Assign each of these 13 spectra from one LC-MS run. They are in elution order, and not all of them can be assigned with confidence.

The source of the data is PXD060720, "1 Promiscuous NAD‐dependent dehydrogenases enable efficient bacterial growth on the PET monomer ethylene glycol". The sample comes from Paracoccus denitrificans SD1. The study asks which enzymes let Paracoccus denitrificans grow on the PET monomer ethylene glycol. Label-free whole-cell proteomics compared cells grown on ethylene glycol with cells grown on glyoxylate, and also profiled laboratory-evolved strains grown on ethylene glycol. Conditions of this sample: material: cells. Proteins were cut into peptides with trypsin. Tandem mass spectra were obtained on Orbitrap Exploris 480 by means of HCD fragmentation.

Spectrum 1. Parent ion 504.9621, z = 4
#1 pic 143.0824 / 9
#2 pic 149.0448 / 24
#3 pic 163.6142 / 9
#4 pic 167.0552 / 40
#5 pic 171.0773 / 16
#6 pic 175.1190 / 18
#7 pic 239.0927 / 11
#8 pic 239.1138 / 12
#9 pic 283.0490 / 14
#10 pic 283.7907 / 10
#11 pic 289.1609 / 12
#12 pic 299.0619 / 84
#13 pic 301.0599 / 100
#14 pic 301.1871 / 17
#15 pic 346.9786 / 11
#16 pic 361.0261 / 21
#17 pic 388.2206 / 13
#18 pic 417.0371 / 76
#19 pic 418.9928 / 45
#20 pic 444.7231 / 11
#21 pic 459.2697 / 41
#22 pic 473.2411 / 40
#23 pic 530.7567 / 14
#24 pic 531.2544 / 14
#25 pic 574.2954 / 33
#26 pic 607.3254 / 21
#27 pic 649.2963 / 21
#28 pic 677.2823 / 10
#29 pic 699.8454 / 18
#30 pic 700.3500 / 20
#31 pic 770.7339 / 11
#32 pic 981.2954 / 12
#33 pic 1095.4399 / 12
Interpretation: no reliable match

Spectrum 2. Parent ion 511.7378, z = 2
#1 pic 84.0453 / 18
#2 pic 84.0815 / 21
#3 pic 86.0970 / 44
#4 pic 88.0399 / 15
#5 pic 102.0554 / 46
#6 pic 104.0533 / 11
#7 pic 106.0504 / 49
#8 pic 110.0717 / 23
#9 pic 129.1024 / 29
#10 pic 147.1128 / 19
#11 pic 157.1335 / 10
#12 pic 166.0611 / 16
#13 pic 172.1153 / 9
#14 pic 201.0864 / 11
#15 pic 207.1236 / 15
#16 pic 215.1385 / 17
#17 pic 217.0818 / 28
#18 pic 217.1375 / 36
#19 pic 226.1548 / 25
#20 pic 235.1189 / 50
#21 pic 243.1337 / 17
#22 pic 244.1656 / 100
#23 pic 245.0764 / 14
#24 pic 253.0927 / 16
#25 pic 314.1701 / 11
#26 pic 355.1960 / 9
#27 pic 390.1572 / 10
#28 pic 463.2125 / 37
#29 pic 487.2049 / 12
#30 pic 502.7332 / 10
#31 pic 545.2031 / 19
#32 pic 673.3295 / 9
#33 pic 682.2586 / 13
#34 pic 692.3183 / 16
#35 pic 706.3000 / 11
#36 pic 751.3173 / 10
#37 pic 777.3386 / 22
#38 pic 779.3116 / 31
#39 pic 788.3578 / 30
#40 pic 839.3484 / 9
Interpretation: not identified

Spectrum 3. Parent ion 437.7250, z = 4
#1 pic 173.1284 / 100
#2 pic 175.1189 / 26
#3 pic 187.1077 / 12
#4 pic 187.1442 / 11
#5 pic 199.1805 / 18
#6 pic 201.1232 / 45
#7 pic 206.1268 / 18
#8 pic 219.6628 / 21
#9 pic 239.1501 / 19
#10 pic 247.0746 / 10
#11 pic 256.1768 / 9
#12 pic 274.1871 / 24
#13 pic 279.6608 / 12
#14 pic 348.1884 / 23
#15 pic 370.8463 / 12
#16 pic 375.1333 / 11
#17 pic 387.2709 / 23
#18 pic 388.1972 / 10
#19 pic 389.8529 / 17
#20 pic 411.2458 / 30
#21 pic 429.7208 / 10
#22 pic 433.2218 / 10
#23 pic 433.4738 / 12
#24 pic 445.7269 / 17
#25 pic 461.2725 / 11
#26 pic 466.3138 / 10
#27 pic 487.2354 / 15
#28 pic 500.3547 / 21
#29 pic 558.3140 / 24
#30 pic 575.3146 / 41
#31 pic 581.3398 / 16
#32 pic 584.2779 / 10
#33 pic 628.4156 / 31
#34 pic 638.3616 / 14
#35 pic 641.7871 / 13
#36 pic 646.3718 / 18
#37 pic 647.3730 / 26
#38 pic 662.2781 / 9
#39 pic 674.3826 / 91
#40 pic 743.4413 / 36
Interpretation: unidentified

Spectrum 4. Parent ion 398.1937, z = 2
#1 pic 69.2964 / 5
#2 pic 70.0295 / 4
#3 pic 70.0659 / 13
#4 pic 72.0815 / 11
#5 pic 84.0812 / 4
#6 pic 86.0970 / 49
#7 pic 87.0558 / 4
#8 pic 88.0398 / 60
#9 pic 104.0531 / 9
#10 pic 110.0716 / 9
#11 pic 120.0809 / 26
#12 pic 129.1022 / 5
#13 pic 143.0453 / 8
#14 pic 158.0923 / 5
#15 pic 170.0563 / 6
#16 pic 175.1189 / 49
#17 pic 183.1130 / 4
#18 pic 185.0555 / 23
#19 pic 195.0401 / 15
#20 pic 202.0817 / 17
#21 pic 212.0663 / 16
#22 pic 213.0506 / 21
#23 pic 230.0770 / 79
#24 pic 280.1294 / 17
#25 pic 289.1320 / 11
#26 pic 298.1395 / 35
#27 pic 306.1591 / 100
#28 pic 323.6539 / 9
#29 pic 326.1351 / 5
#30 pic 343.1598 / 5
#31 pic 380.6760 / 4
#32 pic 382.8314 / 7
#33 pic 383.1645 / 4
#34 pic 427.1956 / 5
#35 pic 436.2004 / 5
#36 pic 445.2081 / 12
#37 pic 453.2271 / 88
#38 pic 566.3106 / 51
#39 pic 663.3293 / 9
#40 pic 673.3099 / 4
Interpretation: none found

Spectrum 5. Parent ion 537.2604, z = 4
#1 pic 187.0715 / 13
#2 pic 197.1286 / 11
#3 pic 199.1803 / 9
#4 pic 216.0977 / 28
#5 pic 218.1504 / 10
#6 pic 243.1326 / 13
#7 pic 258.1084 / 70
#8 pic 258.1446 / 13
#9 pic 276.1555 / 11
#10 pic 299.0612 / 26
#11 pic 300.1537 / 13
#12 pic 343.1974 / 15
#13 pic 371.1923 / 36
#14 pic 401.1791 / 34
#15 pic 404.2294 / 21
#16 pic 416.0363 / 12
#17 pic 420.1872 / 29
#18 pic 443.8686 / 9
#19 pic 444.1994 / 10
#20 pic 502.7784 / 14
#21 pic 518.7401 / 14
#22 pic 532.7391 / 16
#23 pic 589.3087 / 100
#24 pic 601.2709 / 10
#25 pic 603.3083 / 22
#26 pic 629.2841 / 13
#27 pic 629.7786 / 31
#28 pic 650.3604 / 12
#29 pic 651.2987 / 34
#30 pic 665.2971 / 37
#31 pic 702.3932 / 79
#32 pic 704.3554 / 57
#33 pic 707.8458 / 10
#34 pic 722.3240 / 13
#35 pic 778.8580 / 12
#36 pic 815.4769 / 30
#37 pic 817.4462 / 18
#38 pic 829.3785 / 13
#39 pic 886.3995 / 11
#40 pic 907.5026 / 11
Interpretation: no confident match
Seems to contain ions of: AGELIGQWAK (2+), giving y(2) 218.1504, b(3) 258.1084, b(4) 371.1923, y(3) 404.2294, y(5) 589.3087, y(6) 702.3932, y(7) 815.4769

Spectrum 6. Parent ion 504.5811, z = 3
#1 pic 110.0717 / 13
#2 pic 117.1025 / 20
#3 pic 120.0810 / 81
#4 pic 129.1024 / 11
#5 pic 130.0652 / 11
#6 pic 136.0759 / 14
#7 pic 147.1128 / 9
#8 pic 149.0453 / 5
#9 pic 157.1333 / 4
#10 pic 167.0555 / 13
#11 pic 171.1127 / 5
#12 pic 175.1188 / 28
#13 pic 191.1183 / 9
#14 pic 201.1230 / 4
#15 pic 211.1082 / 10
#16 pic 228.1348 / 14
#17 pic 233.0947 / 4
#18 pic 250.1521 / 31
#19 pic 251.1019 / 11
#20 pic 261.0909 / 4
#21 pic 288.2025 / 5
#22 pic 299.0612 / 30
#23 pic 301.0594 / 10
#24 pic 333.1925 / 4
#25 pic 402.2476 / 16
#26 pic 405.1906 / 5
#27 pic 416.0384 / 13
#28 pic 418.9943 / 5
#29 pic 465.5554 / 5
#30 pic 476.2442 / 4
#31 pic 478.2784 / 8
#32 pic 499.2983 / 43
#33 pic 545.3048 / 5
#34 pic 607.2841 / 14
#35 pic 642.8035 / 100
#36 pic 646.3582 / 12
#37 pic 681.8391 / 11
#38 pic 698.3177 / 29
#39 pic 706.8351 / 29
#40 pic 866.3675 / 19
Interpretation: no peptide assigned

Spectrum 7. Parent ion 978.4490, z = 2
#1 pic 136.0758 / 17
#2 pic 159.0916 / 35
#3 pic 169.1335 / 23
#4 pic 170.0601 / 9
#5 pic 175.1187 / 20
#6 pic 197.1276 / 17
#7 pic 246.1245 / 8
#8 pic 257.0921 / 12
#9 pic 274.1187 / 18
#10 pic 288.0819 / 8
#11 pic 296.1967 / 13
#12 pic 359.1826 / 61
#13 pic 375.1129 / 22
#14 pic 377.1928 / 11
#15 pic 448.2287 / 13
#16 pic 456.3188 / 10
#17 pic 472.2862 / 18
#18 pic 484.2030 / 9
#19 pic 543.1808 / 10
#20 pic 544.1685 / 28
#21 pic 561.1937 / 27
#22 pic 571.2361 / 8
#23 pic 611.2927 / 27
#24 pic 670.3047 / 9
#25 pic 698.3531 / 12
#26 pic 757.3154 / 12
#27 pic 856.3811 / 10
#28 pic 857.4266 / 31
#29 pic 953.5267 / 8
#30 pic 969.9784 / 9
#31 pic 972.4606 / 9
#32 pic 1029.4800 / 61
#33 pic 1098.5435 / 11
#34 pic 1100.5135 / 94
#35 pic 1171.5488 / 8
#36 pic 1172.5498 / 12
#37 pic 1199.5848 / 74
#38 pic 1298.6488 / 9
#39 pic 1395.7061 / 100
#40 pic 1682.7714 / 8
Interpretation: no peptide assigned

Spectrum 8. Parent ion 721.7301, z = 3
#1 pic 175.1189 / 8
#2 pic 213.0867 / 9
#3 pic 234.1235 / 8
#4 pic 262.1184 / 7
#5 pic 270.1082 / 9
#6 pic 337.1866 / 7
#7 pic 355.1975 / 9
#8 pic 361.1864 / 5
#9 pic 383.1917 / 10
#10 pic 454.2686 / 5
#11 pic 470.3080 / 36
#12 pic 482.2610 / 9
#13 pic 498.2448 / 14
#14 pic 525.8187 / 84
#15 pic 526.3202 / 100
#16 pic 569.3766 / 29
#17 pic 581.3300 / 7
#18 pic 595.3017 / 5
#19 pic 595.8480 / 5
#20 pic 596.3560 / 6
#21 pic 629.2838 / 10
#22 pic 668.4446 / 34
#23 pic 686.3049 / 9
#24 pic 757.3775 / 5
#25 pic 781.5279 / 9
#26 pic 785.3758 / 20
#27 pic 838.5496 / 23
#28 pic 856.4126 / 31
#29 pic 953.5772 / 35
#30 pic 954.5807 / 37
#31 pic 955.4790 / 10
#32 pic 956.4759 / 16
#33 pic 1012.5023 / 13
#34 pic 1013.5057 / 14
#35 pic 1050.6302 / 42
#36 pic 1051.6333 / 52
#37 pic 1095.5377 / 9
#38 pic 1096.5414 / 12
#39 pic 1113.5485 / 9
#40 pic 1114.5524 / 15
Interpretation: unknown

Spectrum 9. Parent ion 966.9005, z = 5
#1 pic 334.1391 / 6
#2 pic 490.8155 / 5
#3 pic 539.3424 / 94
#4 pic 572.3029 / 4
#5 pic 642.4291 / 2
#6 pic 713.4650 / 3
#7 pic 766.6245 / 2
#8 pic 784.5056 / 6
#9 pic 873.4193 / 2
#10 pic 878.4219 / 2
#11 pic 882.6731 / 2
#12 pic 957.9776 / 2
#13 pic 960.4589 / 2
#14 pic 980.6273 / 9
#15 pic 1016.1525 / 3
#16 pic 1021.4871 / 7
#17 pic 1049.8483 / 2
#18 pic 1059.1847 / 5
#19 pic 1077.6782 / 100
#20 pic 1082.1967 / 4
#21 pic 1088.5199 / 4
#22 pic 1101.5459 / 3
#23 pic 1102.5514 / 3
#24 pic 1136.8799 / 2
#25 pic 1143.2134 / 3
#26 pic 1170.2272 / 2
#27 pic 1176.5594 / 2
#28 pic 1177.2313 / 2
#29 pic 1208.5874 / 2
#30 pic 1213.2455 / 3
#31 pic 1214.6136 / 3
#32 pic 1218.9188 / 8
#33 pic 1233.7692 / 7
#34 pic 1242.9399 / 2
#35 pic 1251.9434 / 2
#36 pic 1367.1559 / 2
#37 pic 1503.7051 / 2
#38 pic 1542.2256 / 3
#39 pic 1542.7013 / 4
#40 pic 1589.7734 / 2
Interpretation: no reliable match

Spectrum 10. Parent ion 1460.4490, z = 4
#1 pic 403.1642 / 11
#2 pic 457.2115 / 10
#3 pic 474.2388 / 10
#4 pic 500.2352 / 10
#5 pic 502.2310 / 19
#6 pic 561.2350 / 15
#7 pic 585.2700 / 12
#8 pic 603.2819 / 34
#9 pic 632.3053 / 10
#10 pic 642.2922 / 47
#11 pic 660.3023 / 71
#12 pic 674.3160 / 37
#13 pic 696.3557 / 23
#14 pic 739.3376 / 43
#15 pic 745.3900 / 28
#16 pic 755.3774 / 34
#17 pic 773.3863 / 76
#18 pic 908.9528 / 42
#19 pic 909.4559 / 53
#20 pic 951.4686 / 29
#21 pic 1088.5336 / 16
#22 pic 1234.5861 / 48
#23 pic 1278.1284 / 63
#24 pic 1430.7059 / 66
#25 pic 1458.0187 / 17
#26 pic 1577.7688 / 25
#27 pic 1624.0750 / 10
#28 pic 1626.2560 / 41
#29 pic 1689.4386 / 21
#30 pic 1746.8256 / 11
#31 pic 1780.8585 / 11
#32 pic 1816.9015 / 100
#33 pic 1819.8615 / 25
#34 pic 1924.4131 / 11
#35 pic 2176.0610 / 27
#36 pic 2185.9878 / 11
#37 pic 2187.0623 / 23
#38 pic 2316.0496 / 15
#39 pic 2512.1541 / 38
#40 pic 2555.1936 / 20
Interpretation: unknown

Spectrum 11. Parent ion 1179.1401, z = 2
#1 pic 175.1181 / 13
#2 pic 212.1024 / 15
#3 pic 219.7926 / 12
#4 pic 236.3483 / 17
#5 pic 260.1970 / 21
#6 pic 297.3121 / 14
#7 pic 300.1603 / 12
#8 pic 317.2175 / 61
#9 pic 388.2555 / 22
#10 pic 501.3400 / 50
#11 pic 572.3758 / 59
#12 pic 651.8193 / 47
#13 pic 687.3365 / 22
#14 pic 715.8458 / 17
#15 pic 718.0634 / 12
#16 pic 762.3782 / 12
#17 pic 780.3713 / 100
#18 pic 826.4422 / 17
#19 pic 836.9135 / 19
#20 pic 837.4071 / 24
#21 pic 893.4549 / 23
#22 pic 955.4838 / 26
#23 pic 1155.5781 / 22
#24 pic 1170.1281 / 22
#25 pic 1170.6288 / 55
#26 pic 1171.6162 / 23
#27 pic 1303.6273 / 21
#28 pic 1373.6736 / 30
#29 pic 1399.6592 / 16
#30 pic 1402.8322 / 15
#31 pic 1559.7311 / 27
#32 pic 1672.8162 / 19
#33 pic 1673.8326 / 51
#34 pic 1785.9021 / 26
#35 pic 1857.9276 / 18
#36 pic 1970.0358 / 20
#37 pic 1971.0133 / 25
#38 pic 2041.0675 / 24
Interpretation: unassigned

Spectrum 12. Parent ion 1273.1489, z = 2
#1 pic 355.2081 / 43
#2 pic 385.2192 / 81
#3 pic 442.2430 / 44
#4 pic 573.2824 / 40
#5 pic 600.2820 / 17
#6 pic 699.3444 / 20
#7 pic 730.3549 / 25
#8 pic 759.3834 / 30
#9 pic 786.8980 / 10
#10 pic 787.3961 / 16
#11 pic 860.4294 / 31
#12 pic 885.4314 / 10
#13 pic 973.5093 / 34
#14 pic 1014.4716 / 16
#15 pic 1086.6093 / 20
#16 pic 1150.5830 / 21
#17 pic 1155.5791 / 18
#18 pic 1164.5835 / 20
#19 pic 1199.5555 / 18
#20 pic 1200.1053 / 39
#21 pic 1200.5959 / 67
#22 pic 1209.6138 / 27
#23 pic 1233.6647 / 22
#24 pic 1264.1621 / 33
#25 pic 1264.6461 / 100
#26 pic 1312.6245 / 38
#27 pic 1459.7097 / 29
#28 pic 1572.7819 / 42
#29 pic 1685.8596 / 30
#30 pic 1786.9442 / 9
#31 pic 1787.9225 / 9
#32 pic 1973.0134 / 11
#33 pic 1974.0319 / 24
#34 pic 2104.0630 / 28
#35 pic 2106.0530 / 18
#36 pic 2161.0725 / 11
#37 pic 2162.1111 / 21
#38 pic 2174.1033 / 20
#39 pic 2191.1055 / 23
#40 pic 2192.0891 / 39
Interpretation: none found

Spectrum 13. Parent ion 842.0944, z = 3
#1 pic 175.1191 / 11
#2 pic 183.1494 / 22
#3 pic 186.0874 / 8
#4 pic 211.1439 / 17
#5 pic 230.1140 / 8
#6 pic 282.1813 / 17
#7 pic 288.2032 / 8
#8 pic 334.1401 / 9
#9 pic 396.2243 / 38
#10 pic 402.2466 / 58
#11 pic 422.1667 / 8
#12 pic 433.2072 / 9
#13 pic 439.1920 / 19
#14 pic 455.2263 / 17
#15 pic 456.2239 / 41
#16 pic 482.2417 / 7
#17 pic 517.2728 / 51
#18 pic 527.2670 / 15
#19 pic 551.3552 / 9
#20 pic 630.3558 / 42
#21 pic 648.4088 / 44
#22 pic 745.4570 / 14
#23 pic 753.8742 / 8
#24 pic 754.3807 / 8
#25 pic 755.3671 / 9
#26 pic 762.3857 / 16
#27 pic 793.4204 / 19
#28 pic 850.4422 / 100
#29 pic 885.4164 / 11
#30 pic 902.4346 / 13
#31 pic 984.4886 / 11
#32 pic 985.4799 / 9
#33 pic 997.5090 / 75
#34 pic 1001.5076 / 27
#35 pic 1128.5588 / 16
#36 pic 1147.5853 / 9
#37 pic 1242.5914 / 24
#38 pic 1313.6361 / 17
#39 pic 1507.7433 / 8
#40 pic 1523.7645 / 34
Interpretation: unassigned